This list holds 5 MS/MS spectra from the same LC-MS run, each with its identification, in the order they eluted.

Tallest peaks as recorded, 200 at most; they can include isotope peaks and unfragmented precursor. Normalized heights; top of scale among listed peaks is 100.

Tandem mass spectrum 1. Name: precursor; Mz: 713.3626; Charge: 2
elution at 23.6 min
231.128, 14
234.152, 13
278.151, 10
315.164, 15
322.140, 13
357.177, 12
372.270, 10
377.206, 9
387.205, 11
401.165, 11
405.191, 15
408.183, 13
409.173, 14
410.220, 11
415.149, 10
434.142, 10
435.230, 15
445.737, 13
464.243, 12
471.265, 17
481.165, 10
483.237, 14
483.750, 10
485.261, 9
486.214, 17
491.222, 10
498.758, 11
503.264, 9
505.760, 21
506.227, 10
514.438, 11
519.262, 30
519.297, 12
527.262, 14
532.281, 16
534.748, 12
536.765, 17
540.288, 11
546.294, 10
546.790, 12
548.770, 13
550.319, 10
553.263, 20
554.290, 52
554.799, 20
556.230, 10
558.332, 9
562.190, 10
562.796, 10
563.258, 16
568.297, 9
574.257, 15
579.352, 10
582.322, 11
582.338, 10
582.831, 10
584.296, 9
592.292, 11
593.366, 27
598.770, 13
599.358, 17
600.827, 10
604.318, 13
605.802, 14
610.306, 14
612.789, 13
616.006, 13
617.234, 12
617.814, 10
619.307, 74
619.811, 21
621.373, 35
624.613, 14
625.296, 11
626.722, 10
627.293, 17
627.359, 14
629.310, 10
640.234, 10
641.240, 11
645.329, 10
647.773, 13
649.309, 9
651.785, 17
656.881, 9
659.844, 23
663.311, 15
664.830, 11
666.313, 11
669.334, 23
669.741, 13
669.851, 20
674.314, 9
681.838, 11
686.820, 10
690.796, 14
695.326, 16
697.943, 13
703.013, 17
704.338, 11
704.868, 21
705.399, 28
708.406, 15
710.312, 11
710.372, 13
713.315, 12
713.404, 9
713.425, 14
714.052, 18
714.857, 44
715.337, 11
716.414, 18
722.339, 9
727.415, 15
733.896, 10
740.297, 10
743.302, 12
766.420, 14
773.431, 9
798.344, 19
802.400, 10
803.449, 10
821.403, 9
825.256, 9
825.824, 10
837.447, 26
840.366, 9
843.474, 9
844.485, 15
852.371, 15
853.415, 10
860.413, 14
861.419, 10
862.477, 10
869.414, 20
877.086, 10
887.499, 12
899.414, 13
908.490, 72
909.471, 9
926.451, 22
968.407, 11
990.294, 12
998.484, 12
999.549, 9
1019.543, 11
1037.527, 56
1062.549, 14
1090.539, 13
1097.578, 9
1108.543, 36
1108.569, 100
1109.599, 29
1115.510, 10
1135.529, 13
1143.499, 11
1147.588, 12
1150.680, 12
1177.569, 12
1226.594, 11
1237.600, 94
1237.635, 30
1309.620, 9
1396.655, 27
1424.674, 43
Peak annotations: 621.373 b5, 708.406 b6 +S, 837.447 b7 +E, 908.490 b8 +A, 1037.527 b9 +E, 519.262 b9^2+, 1108.569 b10 +A, 1237.600 b11 +E, 619.307 b11^2+, 410.220 b7-H2O^2+, 445.737 b8-H2O^2+, 610.306 b11-H2O^2+, 659.844 b12-H2O^2+, 401.165 int EAEA, 619.811 b11^2+ M+1
Proposed sequence: KHEIISEAEAEVA
Certainty: firm
Modifications: none
Mass error: -2.9 ppm
Source protein: DNA-directed RNA polymerase subunit beta' (rpoC, P0A8T8)
Residues: 650-662
Organism: Escherichia coli
Measured neutral mass: 1424.711 Da

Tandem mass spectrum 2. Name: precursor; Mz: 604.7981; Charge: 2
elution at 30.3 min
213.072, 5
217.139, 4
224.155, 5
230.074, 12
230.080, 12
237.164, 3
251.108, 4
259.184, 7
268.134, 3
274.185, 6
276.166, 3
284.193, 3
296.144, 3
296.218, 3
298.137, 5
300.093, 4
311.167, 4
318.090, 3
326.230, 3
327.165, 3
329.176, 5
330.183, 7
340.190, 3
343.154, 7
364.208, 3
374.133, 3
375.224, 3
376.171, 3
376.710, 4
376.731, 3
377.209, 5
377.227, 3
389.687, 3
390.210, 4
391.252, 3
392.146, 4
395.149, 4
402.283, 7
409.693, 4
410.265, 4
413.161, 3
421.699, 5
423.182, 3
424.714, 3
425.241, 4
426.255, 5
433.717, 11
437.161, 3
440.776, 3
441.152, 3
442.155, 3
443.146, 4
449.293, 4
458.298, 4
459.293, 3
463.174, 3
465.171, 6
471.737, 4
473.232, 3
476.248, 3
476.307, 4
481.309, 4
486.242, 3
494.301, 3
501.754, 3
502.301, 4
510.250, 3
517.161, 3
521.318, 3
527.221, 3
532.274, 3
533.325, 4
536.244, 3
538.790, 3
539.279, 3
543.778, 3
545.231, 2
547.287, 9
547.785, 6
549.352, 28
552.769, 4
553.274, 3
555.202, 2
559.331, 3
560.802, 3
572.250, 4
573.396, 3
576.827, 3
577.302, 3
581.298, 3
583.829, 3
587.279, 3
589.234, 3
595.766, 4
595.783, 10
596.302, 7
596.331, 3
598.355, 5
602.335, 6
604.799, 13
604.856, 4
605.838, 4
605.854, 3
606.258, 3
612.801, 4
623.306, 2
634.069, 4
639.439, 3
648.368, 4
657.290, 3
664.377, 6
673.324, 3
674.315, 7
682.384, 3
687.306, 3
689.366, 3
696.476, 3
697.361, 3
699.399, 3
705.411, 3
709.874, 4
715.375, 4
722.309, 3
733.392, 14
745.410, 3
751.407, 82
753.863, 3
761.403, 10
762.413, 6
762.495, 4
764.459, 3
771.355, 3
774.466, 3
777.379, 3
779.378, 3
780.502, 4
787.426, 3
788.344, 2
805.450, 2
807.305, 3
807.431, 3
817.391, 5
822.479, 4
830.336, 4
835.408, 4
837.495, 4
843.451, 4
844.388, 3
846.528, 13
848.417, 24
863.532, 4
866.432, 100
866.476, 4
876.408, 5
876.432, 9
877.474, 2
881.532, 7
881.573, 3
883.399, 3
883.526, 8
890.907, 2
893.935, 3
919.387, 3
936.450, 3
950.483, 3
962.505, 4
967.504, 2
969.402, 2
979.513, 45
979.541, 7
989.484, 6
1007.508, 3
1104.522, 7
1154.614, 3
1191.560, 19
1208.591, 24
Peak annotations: 274.185 y2 +VR, 402.283 y3 +K, 549.352 y4 +F, 664.377 y5 +D, 751.407 y6 +S, 866.432 y7 +D, 433.717 y7^2+, 979.513 y8 +L, 547.287 y9^2+ +N, 230.074 b2 +DN, 343.154 b3 +L, 807.305 b7, 733.392 y6-H2O, 848.417 y7-H2O, 424.714 y7-H2O^2+, 962.505 y8-NH3, 441.152 b4-NH3, 595.783 parent-H2O^2+, 604.799 parent^2+, 1208.591 parent, 318.090 int DSD, 547.785 y9^2+ M+1
Proposed sequence: DNLDSDFKVR
Certainty: firm
Modifications: none
Mass error: -1.4 ppm
Source protein: Small ribosomal subunit protein uS3 (rpsC, P0A7V5)
Residues: 31-40
Organism: Escherichia coli
Measured neutral mass: 1207.582 Da

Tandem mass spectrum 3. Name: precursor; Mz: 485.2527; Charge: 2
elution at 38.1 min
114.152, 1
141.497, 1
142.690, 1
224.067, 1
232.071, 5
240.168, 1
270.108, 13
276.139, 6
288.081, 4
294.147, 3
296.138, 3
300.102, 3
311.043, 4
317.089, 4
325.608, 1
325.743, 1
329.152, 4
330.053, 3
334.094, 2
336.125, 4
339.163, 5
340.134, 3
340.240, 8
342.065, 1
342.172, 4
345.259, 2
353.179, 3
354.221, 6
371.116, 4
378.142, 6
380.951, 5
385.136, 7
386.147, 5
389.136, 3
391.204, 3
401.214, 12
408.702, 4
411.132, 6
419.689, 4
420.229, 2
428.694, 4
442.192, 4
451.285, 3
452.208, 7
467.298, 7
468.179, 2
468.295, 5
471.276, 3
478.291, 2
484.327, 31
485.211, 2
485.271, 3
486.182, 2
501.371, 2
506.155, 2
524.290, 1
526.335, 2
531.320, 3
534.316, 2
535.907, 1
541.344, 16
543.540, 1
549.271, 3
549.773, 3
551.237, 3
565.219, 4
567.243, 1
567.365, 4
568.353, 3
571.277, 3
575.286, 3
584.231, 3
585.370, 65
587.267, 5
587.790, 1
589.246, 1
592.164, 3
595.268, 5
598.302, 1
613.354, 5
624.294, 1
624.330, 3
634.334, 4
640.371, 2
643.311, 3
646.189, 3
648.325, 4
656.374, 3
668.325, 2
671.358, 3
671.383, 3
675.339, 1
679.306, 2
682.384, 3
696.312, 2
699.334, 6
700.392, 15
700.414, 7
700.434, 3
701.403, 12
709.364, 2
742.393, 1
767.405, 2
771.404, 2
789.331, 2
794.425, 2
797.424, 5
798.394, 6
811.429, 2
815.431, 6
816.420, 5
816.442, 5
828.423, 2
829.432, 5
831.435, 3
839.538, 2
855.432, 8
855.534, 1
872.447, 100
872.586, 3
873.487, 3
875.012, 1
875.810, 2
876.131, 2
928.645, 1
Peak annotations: 585.370 y5, 700.392 y6 +D, 815.431 y7 +D, 872.447 y8 +G, 270.108 b3 +PGD, 385.136 b4 +D, 696.312 b7 +TPI, 467.298 y4-NH3, 567.365 y5-H2O, 568.353 y5-NH3, 682.384 y6-H2O, 797.424 y7-H2O, 798.394 y7-NH3, 855.432 y8-NH3, 468.179 b5-H2O, 565.219 b6-H2O, 668.325 a7, 288.081 int GDD, 816.442 y7 M+1
Proposed sequence: PGDDTPIVR
Certainty: firm
Modifications: none
Mass error: -1.9 ppm
Source protein: Elongation factor Tu (tufA, P0A6N3)
Residues: 164-172
Organism: Escherichia coli
Measured neutral mass: 968.491 Da

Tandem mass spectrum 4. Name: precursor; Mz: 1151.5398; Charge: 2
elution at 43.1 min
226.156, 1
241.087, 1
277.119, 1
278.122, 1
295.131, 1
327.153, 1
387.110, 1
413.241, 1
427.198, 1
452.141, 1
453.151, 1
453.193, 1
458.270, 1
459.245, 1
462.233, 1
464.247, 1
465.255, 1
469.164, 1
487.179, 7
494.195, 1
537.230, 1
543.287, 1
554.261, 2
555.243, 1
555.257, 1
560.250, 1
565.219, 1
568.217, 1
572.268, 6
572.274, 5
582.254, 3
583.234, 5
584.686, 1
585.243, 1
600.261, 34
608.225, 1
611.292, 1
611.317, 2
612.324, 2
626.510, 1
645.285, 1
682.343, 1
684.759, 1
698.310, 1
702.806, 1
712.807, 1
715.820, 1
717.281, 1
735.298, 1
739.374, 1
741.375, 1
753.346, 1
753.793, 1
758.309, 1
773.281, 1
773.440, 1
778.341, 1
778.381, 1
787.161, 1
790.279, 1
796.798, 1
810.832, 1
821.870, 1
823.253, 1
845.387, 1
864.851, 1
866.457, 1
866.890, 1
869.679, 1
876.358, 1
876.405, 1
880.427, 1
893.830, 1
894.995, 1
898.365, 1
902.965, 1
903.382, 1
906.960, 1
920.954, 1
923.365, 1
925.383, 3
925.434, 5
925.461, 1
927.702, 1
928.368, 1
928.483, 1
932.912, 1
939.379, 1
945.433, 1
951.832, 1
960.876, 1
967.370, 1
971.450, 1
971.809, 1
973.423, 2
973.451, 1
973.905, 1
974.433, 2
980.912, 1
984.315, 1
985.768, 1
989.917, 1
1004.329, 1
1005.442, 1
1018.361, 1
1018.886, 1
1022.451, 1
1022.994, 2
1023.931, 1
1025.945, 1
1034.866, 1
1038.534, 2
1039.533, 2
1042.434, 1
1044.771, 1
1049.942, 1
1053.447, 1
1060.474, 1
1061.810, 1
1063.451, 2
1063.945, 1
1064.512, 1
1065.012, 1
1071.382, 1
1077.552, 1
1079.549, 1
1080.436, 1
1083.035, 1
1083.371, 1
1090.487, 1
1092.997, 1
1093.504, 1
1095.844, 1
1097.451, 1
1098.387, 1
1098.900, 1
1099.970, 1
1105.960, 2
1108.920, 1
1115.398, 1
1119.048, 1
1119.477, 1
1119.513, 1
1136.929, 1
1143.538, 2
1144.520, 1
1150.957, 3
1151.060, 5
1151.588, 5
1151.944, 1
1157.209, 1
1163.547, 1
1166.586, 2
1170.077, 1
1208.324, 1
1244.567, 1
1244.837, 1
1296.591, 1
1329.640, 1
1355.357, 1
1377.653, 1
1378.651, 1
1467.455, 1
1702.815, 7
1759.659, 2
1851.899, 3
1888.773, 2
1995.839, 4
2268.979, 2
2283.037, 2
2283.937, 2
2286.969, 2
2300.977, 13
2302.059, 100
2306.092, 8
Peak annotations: 464.247 y4, 611.317 y5 +F, 682.343 y6 +A, 739.374 y7 +G, 925.434 y9 +GE, 1038.534 y10 +L, 1166.586 y11 +Q, 1329.640 y12 +Y, 1702.815 y15 +PFE, 487.179 b4, 600.261 b5 +I, 973.423 b8 +PFE, 1377.653 b11 +YQL, 226.156 y2-H2O, 469.164 b4-H2O, 582.254 b5-H2O, 583.234 b5-NH3, 1119.477 b9-NH3, 572.268 a5, 945.433 a8, 2302.059 parent, 462.233 int YQLG, 537.230 int PFEY, 778.381 int PFEYQL, 974.433 b8 M+1, 1039.533 y10 M+1, 1378.651 b11 M+1
Proposed sequence: EENNIPFEYQLGEGAFYGPK
Certainty: good
Modifications: none
Mass error: +2.6 ppm
Source protein: Threonine--tRNA ligase (thrS, Q8XE27)
Residues: 446-465
Organism: Escherichia coli
Measured neutral mass: 2301.065 Da

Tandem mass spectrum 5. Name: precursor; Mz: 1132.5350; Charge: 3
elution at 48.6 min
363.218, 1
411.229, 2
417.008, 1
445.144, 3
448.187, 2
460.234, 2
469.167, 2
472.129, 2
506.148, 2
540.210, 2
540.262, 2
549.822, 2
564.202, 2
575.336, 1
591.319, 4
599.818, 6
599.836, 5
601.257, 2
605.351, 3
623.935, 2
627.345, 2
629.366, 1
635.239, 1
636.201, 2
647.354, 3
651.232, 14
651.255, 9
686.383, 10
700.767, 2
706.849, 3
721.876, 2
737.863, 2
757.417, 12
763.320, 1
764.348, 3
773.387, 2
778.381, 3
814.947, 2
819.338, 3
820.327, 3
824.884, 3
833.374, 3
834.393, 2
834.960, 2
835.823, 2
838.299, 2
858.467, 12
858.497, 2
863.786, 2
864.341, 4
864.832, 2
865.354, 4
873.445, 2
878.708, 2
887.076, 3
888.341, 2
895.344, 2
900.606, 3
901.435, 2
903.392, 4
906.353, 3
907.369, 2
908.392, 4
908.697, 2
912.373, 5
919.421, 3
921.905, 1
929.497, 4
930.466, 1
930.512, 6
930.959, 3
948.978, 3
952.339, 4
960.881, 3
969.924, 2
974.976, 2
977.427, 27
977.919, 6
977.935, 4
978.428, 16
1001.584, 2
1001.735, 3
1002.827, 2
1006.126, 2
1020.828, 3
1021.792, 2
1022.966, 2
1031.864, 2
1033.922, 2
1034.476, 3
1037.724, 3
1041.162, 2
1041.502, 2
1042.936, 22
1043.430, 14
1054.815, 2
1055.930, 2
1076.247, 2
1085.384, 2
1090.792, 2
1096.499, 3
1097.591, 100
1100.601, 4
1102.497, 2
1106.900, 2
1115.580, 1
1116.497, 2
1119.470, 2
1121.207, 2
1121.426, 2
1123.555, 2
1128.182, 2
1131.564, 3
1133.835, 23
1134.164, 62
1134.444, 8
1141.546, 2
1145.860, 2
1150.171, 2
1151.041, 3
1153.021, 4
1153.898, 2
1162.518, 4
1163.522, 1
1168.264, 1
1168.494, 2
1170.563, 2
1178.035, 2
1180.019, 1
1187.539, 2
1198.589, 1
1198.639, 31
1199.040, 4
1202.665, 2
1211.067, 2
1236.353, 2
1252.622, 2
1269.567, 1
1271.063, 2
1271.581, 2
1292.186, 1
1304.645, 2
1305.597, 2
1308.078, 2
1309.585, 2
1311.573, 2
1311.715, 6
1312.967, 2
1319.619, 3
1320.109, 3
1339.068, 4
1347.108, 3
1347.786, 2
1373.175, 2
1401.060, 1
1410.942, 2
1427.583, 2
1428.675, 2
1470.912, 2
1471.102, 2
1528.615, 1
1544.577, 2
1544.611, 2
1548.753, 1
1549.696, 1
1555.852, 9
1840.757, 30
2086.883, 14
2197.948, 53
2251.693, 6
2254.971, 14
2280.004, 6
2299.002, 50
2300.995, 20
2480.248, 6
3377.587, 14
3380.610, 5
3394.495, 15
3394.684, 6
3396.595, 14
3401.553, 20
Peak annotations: 686.383 y6, 757.417 y7 +A, 858.467 y8 +T, 929.497 y9 +A, 1097.591 y11 +PA, 1198.639 y12 +T, 599.818 y12^2+, 1311.715 y13 +I, 721.876 y14^2+ +M, 1555.852 y15 +L, 834.960 y16^2+ +I, 1373.175 y26^2+, 651.232 b6, 819.338 b8 +PA, 906.353 b9 +S, 1840.757 b17, 2197.948 b20 +LMI, 2299.002 b21 +T, 591.319 y12-NH3^2+, 647.354 y13-H2O^2+, 1428.675 y27-NH3^2+, 888.341 b9-H2O
Proposed sequence: C(cam)SSSTQPASDIYEDEGILMITPAATAPELTAR
Certainty: good
Modifications: carbamidomethylation on C1
Mass error: -2.3 ppm
Measured neutral mass: 3394.583 Da

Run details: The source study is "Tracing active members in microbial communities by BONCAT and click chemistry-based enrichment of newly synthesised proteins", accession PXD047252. The study's record names Saccharomyces cerevisiae and Escherichia coli str. K-12 substr. W3110. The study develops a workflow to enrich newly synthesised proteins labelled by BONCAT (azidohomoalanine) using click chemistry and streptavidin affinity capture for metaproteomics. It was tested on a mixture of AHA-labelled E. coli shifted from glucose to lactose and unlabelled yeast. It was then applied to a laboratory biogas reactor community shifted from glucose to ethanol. Experimental condition: extract: newly synthesised protein eluate (amino acid-blocked streptavidin beads). Proteolysis was carried out with trypsin. The instrument was Bruker Daltonics timsTOF series.